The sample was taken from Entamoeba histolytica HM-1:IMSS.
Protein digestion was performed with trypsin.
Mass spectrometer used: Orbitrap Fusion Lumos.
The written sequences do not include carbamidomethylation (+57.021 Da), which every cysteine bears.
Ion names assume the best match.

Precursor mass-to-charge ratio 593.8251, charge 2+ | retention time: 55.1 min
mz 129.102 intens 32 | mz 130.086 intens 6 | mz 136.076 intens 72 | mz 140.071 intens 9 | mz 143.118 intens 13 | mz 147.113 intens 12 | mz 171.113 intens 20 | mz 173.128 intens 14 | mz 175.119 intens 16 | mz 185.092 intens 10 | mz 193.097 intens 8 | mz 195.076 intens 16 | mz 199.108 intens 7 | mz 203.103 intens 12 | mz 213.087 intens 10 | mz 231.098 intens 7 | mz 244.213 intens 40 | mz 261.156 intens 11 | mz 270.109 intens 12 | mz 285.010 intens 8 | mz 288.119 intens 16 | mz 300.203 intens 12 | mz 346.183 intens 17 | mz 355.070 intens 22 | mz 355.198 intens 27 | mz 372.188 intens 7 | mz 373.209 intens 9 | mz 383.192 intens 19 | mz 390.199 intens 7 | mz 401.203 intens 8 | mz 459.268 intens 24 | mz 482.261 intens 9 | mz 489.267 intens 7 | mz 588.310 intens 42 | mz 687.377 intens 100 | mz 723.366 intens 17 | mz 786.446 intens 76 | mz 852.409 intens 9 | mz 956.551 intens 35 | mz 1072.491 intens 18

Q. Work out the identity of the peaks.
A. [(175.119, "y1"), (346.183, "y3"), (459.268, "y4"), (588.310, "y5"), (687.377, "y6"), (786.446, "y7"), (956.551, "y9"), (231.098, "b2"), (288.119, "b3"), (401.203, "b4"), (213.087, "b2-H2O"), (270.109, "b3-H2O"), (383.192, "b4-H2O"), (482.261, "b5-H2O"), (203.103, "a2"), (373.209, "a4"), (143.118, "internal-GL-CO"), (171.113, "internal-GL")]

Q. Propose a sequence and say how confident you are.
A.
1. ETGLVVEIGNR - secure